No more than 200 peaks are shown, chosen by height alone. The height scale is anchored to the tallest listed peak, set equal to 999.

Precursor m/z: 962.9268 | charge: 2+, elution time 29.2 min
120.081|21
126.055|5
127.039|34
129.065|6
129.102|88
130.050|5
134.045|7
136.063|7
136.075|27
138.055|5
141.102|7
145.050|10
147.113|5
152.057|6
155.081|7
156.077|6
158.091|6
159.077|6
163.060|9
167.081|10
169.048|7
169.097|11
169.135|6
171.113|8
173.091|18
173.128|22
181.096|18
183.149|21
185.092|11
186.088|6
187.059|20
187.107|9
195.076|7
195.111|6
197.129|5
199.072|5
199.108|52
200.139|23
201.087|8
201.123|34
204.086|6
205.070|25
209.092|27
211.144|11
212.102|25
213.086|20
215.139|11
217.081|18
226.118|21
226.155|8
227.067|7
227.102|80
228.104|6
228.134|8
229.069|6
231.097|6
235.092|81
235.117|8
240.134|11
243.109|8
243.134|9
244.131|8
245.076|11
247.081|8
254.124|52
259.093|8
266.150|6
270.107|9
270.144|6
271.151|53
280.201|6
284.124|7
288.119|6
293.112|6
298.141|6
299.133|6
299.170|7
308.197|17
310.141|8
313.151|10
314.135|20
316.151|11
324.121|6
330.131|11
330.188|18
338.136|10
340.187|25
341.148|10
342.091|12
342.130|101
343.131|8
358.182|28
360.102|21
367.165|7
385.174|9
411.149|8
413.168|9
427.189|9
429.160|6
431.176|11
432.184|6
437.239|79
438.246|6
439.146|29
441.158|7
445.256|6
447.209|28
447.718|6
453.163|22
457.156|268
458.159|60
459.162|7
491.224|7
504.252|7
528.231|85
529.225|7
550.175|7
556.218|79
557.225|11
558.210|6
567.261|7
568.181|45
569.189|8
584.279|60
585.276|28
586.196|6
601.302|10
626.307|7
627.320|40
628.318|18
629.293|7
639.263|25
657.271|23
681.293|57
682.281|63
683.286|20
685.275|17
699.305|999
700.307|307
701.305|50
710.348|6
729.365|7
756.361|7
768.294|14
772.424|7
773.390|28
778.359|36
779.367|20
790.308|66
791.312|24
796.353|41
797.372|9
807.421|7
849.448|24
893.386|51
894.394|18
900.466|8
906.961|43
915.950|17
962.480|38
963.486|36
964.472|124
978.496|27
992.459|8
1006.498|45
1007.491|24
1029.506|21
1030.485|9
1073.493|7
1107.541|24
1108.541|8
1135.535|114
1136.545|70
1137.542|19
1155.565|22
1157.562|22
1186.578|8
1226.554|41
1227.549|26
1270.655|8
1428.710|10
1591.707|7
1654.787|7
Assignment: NRSPEDPPIEPEDDVTD
ID confidence: near certain, 99%
Elemental formula: C79H121N21O35
Monoisotopic mass: 1923.8334 Da
Explained intensity: 65%
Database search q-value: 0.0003
Cleavage: one end was not made by the enzyme
Fragment annotation: 134.045 y1, 235.092 y2, 790.308 y7, 1226.554 y11, 271.151 b2, 358.182 b3, 584.279 b5, 699.305 b6, 796.353 b7, 447.209 b8++, 1006.498 b9, 1135.535 b10, 217.081 y2-H2O, 316.151 y3-H2O, 431.176 y4-H2O, 254.124 b2-NH3, 681.293 b6-H2O, 682.281 b6-NH3, 330.188 a3, 978.496 a9, 1107.541 a10, 167.081 internal-SP-H2O, 173.128 internal-VT-CO, 183.149 internal-PI-CO, 185.092 internal-SP, 195.111 internal-PP, 199.108 internal-PE-CO, 201.123 internal-VT, 209.092 internal-PE-H2O, 211.144 internal-PI, 213.086 internal-DP, 215.139 internal-IE-CO, 227.067 internal-ED-H2O, 227.102 internal-PE, 243.134 internal-IE, 245.076 internal-ED, 308.197 internal-PPI, 310.141 internal-DPP, 314.135 internal-SPE, 324.121 internal-PED-H2O, 330.131 internal-DDV, 340.187 internal-PIE, 342.091 internal-EDD-H2O, 342.130 internal-PED, 360.102 internal-EDD, 429.160 internal-SPED, 437.239 internal-PPIE, 457.156 internal-PEDD, 657.271 internal-PEDDVT, 228.104 internal-PE isotope, 343.131 internal-PED isotope, 438.246 internal-PPIE isotope, 458.159 internal-PEDD isotope, 459.162 internal-PEDD 2nd isotope, 683.286 b6-NH3 isotope, 700.307 b6 isotope, 701.305 b6 2nd isotope, 791.312 y7 isotope, 1108.541 a10 isotope, 1136.545 b10 isotope, 1137.542 b10 2nd isotope, 1227.549 y11 isotope

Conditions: Sample conditions: organism: Alternaria alternata; material: resting conidia. Proteins were cut into peptides with trypsin. Source instrument: Q Exactive.